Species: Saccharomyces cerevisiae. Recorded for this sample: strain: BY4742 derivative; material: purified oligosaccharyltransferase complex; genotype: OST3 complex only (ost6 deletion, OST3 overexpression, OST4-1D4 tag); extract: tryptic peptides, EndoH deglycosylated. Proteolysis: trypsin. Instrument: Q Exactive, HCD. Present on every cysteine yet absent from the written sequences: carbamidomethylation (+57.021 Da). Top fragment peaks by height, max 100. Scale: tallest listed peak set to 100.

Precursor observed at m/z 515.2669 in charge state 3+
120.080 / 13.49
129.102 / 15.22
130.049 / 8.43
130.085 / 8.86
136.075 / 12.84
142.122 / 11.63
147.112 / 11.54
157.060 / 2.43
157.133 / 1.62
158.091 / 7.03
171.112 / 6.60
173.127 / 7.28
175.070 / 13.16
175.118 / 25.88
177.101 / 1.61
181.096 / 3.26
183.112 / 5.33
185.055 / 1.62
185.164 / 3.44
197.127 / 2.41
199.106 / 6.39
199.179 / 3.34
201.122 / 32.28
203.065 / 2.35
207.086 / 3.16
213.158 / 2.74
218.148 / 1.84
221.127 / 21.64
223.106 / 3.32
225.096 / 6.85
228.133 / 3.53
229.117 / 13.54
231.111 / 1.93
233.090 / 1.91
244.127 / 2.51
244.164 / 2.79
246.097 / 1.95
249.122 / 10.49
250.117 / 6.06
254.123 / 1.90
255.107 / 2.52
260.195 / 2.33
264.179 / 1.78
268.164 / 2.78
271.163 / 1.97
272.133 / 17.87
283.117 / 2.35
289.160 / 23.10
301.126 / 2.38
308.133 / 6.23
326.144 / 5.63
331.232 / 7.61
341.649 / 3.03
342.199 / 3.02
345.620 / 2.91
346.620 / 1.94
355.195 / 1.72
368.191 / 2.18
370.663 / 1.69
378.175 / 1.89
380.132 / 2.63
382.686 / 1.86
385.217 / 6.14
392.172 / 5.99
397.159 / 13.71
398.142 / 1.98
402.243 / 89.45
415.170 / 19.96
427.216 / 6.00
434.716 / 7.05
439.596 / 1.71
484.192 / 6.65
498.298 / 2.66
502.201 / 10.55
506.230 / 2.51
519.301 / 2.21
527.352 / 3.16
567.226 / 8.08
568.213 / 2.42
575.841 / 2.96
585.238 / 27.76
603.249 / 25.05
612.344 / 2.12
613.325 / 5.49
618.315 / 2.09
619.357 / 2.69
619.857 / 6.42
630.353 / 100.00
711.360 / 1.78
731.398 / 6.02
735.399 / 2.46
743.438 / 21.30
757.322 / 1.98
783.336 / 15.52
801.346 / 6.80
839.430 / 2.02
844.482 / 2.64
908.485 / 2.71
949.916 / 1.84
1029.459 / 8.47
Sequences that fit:
1. NYHSTPTLDIINR (very high)
Chemical formula: C67H106N20O22
Theoretical neutral mass: 1542.7791 Da
Explained intensity: 68%
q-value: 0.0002
Protein: Beta-1,6-glucan synthesis-associated protein KEG1 (KEG1, P43614)
Protein positions: 168-180
Observed mass: 1542.779 Da
Fragment ions: immonium Y 136.08 | y1-NH3 158.09 | internal-TP-CO 171.11 | y1 175.12 | internal-TP-H2O 181.10 | internal-TP 199.11 | internal-LD-CO 201.12 | internal-HS-H2O 207.09 | internal-HS 225.10 | internal-IN 228.13 | internal-LD 229.12 | a2 250.12 | y2-NH3 272.13 | y2 289.16 | internal-YH 301.13 | internal-HST-H2O 308.13 | internal-HST 326.14 | b6-H2O^2+ 341.65 | internal-LDI 342.20 | y3-NH3 385.22 | b7-H2O^2+ 392.17 | b3-H2O 397.16 | b3-NH3 398.14 | y3 402.24 | b3 415.17 | internal-PTLD 427.22 | b4-H2O 484.19 | y4-NH3 498.30 | b4 502.20 | b9-H2O^2+ 506.23 | b5-H2O 585.24 | b5 603.25 | y5-H2O 612.34 | y5-NH3 613.33 | y5 630.35 | y6 743.44 | b7-H2O 783.34 | b7 801.35 | y7 844.48 | b9 1029.46